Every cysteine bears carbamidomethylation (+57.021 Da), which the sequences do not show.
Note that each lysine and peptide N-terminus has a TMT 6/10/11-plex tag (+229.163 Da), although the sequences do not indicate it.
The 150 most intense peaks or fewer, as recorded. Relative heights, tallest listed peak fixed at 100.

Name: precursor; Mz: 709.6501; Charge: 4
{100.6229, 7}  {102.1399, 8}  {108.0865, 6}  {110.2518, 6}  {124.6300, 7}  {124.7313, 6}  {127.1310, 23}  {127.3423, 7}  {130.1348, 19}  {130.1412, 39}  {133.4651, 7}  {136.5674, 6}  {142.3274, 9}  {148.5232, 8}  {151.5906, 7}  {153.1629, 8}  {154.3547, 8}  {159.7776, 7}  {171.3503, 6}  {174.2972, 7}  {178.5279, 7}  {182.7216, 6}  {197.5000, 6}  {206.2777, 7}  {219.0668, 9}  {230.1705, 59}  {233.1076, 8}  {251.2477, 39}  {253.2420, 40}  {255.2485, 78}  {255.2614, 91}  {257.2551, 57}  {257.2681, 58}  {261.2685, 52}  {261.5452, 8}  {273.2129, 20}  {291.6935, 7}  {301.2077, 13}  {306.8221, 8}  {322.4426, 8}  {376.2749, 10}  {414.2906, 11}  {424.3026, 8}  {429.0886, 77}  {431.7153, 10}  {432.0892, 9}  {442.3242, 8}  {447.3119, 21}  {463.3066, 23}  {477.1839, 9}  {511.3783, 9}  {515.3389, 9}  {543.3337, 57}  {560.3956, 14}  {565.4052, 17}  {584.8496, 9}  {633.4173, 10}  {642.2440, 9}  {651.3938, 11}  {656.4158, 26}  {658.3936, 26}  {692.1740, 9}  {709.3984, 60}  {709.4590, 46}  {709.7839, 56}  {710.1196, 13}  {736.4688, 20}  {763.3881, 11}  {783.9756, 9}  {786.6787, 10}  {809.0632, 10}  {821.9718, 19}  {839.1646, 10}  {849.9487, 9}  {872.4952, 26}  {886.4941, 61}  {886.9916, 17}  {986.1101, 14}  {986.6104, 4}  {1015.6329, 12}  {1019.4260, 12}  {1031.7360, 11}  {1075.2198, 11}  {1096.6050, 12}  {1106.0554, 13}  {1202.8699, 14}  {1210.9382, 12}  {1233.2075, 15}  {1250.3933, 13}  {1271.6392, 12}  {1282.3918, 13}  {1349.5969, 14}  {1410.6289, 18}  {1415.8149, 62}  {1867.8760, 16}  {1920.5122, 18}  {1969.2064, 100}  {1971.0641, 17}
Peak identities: 127.1310 [tag reporter]; 130.1348 [tag reporter]; 130.1412 [tag reporter]; 230.1705 [intact tag]; 376.2749 [y1]; 424.3026 [b2-H2O]; 442.3242 [b2]; 463.3066 [y2]; 633.4173 [y4]; 658.3936 [b4]; 821.9718 [b11²⁺]; 886.4941 [b6]; 1415.8149 [b9]
Assignment: VISELN(deam)GKDINEVMNSGLSK
Est. probability: 0.60
Not ruled out: none
Precursor neutral mass: 2834.571 Da

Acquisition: Organism: Cyprinodon variegatus. The enzyme used for digestion was trypsin. The peptides were measured on LTQ Orbitrap Elite.